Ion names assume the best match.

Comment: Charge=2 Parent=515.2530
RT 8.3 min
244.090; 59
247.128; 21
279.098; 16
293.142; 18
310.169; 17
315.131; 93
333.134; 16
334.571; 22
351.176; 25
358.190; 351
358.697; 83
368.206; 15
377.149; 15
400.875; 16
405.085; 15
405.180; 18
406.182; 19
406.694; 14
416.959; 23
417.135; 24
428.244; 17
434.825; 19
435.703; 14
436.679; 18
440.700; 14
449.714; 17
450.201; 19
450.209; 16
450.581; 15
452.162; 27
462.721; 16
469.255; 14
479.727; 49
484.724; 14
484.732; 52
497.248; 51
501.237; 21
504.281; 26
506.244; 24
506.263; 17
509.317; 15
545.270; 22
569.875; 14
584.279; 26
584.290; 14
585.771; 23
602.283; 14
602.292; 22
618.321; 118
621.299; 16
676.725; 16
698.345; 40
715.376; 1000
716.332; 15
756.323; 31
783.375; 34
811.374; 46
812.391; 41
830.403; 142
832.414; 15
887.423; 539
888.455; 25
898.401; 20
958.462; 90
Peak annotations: 315.131 (b4), 358.190 (y6(2+)), 368.206 (int PNR), 406.182 (b8(2+)), 406.694 (y7-H2O(2+)), 435.703 (y8-NH3(2+)), 440.700 (b9-H2O(2+)), 479.727 (y9(2+)), 497.248 (int PNRE), 504.281 (y4), 506.244 (precursor-H2O(2+)), 584.279 (int PNRES), 618.321 (y5), 698.345 (y6-NH3), 715.376 (y6), 783.375 (a8), 811.374 (b8), 812.391 (y7-H2O), 830.403 (y7), 887.423 (y8), 898.401 (b9), 958.462 (y9)
Suggested sequence: AAGDPNRESL
Estimated confidence: confident, 99%
Elemental formula: C41H68N14O17 | Precursor error: +2.7 ppm | Matched intensity: 75% | Bond coverage: 8 of 9 | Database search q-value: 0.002 | Measured neutral mass: 1028.491 Da | Residues whose order the peaks leave open: R7-E8

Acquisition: Organism of origin: Mus musculus. Recorded for this sample: material: pancreas; extract: endogenous peptide extract. No enzymatic digestion preceded the measurement of these peptides. Instrument for these spectra: timsTOF HT.